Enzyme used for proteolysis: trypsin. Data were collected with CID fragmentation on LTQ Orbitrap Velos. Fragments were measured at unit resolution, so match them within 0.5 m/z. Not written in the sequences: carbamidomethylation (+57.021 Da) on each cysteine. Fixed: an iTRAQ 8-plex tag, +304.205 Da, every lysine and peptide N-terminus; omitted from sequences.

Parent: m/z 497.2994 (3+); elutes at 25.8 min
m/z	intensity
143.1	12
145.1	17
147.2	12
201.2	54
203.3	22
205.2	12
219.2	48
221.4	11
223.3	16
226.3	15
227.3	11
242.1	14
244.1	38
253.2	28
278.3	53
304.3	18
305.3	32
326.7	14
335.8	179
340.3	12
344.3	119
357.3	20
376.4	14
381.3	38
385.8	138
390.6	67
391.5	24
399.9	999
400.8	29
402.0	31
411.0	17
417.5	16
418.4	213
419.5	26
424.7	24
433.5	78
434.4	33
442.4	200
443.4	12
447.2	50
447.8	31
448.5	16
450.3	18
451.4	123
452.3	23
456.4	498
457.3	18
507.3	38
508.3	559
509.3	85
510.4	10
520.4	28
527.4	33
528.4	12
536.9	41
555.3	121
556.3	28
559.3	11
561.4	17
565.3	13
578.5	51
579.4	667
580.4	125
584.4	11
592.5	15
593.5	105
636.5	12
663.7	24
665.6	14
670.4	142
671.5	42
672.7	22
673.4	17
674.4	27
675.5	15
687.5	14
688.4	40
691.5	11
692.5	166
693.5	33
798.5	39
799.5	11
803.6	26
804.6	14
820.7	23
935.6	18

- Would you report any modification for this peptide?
  No, nothing to report.

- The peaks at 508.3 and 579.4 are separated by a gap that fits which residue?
  For a gap of 71.1, the match is alanine (A), with residue mass 71.0.

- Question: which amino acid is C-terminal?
  Lysine (K).

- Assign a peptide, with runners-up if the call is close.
  1) LHDQLAGK 99%

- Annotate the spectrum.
    451.4 y1 +K
  508.3 y2 +G
  579.4 y3 +A
  692.5 y4 +L
  820.7 y5 +Q
  536.9 y7²⁺ +HD
  418.4 b1 +L
  555.3 b2 +H
  278.3 b2²⁺
  670.4 b3 +D
  335.8 b3²⁺
  798.5 b4 +Q
  399.9 b4²⁺
  456.4 b5²⁺ +L
  520.4 b7²⁺ +AG
  803.6 y5-NH3
  527.4 a2
  419.5 b1 isotope
  452.3 y1 isotope
  509.3 y2 isotope
  556.3 b2 isotope
  580.4 y3 isotope
  671.5 b3 isotope
  693.5 y4 isotope
  799.5 b4 isotope
  804.6 y5-NH3 isotope

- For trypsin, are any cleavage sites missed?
  No site was missed.

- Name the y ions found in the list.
  y1, y2, y3, y4, y5 and y7.

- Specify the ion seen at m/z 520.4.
  m/z 520.4 is assigned as b7²⁺, that is, the first 7 residues (LHDQLAG), charge 2+.